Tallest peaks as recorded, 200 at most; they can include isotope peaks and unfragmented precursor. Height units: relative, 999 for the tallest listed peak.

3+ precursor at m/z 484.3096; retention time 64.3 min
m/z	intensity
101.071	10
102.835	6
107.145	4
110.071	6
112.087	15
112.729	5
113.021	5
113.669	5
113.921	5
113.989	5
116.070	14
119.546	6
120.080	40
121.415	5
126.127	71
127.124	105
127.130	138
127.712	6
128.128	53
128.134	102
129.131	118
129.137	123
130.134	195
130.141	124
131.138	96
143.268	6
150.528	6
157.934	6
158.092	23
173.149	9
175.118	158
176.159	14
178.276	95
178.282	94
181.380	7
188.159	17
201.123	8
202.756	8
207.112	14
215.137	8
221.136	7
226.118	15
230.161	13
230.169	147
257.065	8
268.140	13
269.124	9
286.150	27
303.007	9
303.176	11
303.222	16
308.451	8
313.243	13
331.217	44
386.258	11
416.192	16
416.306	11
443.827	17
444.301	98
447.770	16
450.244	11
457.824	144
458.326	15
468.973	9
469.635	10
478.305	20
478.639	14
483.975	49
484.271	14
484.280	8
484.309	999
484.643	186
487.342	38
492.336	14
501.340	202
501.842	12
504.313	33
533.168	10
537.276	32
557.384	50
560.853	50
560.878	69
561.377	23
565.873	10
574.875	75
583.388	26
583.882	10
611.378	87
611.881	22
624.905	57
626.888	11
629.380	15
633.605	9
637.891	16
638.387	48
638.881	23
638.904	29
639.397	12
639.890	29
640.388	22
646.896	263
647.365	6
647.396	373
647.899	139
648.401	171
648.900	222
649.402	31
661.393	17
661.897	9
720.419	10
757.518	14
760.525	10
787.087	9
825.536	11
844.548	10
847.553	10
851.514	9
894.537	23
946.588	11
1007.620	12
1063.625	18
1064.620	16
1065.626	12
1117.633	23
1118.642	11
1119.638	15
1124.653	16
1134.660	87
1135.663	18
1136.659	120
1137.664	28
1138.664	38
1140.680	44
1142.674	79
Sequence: (+229.16)-TLIK(+229.16)SFQR
Confidence: 0.99
Also possible: none found
Formula: C61[13C]8H117N15[15N]2O16
Mass error: -0.2 ppm
Cleavages seen: 7 of 7
Precursor neutral mass: 1449.907 Da
Cleavage: one end was not made by the enzyme
Stretches of unproven order: none
Fragment ions: 175.12 y(1), 303.18 y(2), 450.24 y(3), 537.28 y(4), 894.54 y(5), 447.77 y(5)(2+), 1007.62 y(6), 504.31 y(6)(2+), 560.85 y(7)(2+), 331.22 b(1), 444.30 b(2), 557.38 b(3), 457.82 b(4)(2+), 501.34 b(5)(2+), 574.88 b(6)(2+), 638.90 b(7)(2+), 158.09 y(1)-17, 286.15 y(2)-17, 492.34 b(5)-18(2+), 565.87 b(6)-18(2+), 303.22 a(1), 416.31 a(2), 478.31 p-18(3+), 484.31 p(3+), 720.42 K(+229.16)SFQ internal, 101.07 Imm-Q, 112.09 Imm-R-17, 120.08 Imm-F, 230.17 intact tag, 126.13 reporter ion, 127.12 reporter ion, 127.13 reporter ion, 128.13 reporter ion, 128.13 reporter ion, 129.13 reporter ion, 129.14 reporter ion, 130.13 reporter ion, 130.14 reporter ion, 131.14 reporter ion, 458.33 b(4)(2+) iso1, 478.64 p-18(3+) iso1, 484.64 p(3+) iso1, 501.84 b(5)(2+) iso1

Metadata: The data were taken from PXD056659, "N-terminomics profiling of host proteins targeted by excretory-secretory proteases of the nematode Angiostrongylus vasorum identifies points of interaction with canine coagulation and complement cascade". The study's record names Canis lupus familiaris and Angiostrongylus vasorum. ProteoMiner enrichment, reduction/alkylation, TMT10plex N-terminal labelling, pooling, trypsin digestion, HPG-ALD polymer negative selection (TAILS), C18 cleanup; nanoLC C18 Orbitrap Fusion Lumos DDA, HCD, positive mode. Conditions of this sample: material: serum; health: healthy; tmt channels: Angiostrongylus vasorum ESP-treated and PBS control, 5 dogs each; extract: post-polymer N-terminal peptides (TAILS). The digest was prepared with trypsin. Mass spectrometer: Orbitrap Fusion Lumos. Fragmentation method: HCD.